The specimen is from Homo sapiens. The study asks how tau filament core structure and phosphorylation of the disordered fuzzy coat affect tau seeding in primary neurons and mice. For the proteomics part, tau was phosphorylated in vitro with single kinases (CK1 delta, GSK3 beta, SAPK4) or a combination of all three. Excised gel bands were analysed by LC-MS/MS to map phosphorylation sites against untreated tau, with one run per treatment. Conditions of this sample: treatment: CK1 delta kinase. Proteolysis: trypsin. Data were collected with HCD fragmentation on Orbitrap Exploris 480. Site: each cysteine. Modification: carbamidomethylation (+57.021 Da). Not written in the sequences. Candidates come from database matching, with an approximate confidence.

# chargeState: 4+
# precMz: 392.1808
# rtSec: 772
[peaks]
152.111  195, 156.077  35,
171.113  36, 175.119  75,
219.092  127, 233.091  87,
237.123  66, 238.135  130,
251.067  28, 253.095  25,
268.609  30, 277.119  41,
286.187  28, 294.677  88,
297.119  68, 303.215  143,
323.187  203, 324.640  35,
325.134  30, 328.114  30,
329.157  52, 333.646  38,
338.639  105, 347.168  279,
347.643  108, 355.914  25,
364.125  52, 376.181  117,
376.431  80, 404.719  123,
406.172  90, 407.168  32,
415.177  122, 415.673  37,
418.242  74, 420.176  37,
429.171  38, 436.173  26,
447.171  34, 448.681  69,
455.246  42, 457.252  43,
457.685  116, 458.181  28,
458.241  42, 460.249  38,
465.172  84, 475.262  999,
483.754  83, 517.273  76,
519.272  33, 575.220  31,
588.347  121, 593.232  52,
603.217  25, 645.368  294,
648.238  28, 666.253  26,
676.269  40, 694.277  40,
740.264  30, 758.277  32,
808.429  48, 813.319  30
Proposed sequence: M[+15.9949]EDHAGTYGLGDRK
Certainty: 0.85
Other contenders: MEDH[+15.9949]AGTYGLGDRK (prob. 0.10)
Positional isomers that this scan does not fully resolve.
Chemical formula: C64H100N20O24S
Monoisotopic mass: 1564.6940 Da
Precursor mass error: +0.1 ppm
Explained intensity: 60%
Protein: Microtubule-associated protein tau (MAPT, P10636)
Taxon: Homo sapiens
Precursor neutral mass: 1564.694 Da
Cleavage: one end was not made by the enzyme
Order taken from the database: M1-H4, R13-K14
Peak annotations, taking the likeliest candidate:
- y2++, 152.111
- int GL, 171.113
- y4++, 238.135
- int DH, 253.095
- y2-NH3+, 286.187
- y5++, 294.677
- y2+, 303.215
- y6++, 323.187
- b3-CH4SO+, 328.114
- int GDR, 329.157
- precursor-CH4SO++++, 376.181
- precursor-CH4SO++++ isotope, 376.431
- y7++, 404.719
- y3+, 418.242
- y8++, 455.246
- y4-H2O+, 457.252
- y4-NH3+, 458.241
- b4-CH4SO+, 465.172
- y4+, 475.262
- y9++, 483.754
- y10++, 519.272
- y5+, 588.347
- b6-CH4SO+, 593.232
- y6+, 645.368
- b7-CH4SO+, 694.277
- b7-H2O+, 740.264
- b7+, 758.277
- y7+, 808.429